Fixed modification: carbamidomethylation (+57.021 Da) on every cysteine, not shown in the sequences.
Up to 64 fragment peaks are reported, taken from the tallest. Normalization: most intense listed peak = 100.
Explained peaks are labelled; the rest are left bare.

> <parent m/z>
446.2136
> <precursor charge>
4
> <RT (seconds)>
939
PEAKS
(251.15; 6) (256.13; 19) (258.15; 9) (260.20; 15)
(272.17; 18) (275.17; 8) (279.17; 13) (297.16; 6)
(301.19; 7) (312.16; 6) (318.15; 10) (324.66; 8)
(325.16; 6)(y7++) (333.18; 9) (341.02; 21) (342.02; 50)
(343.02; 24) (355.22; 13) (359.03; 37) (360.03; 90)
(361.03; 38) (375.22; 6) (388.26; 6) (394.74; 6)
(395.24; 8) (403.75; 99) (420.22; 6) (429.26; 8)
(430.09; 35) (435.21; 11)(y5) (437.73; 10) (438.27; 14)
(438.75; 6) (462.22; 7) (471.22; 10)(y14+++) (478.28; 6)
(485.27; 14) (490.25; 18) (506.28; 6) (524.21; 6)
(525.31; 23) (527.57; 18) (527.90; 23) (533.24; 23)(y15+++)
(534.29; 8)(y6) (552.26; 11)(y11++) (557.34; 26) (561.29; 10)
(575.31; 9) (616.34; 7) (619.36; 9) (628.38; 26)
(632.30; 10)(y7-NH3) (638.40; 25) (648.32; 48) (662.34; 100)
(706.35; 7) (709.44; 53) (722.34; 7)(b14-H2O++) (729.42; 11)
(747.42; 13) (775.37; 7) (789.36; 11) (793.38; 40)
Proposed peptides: {"ALWGNHPYGHDVGGSSK": "fairly high"}
Calculated monoisotopic mass: 1780.8281 Da
Mass error: -1.6 ppm
Matched intensity: 7%
Cleavages seen: 6 of 16
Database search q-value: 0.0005
Protein match: Peptidase, M16 (Pitrilysin) family (MXAN_3713, Q1D624)
Protein positions: 191-207
Observed mass: 1780.825 Da
Residues whose order the peaks leave open: A1-L2, G4-H6, P7-H10, G13-K17

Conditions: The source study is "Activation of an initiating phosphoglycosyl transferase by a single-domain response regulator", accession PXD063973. organism=Myxococcus xanthus DK 1622. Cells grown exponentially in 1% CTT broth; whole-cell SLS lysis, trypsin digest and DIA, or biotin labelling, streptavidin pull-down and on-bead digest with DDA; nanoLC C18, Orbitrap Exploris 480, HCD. Recorded for this sample: strain: DK1622 background; material: cells. Protease used: trypsin. The measurements used Orbitrap Exploris 480 as the mass spectrometer and HCD for fragmentation.